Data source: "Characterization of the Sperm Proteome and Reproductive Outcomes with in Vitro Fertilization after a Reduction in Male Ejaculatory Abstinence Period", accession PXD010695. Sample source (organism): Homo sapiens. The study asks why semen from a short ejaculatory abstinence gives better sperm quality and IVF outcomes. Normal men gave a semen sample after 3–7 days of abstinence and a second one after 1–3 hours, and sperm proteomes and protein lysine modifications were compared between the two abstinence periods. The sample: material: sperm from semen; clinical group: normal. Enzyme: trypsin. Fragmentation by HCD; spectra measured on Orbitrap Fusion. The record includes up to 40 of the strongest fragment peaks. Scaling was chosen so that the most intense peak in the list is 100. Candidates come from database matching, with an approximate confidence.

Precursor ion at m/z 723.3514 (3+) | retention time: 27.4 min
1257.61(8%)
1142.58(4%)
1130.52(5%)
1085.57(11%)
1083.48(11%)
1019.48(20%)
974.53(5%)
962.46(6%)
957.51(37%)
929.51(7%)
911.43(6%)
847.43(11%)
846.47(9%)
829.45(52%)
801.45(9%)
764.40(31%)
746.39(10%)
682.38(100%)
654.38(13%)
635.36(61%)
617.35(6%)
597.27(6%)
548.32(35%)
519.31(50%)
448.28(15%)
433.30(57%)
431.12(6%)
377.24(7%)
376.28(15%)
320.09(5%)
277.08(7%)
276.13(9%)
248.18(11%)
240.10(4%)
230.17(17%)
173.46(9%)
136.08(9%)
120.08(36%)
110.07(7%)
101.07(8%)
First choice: [+229.1629]-FAAYFQQGDM[+15.9949]ESN[+0.9840]GK[+229.1629] [0.99]
Modifications: a TMT 6/10/11-plex tag on the N-terminus, oxidation on M10, deamidation on N13 and a TMT 6/10/11-plex tag on K15
Molecular formula: C90[13C]8H144N20[15N]2O31S
Explained intensity: 93%
Cleavages seen: 14 of 14
Organism: Homo sapiens
Residues whose order the peaks leave open: none
Explained peaks:
1257.61(8%) "b9"
1142.58(4%) "b8"
1130.52(5%) "?"
1085.57(11%) "b7"
1083.48(11%) "y8"
1019.48(20%) "y8-CH4SO"
974.53(5%) "?"
962.46(6%) "y7-CH4SO"
957.51(37%) "b6"
929.51(7%) "a6"
911.43(6%) "y6"
847.43(11%) "y6-CH4SO"
846.47(9%) "?"
829.45(52%) "b5"
801.45(9%) "a5"
764.40(31%) "y5"
746.39(10%) "y5-H2O"
682.38(100%) "b4"
654.38(13%) "a4"
635.36(61%) "y4"
617.35(6%) "y4-H2O"
597.27(6%) "y9-H2O²⁺"
548.32(35%) "y3"
519.31(50%) "b3"
448.28(15%) "b2"
433.30(57%) "y2"
431.12(6%) "?"
377.24(7%) "b1"
376.28(15%) "y1"
320.09(5%) "internal GDM[+15.9949]"
277.08(7%) "internal M[+15.9949]E"
276.13(9%) "internal FQ"
248.18(11%) "?"
240.10(4%) "?"
230.17(17%) "tag ion"
173.46(9%) "?"
136.08(9%) "imm(Y)"
120.08(36%) "imm(F)"
110.07(7%) "?"
101.07(8%) "imm(Q)"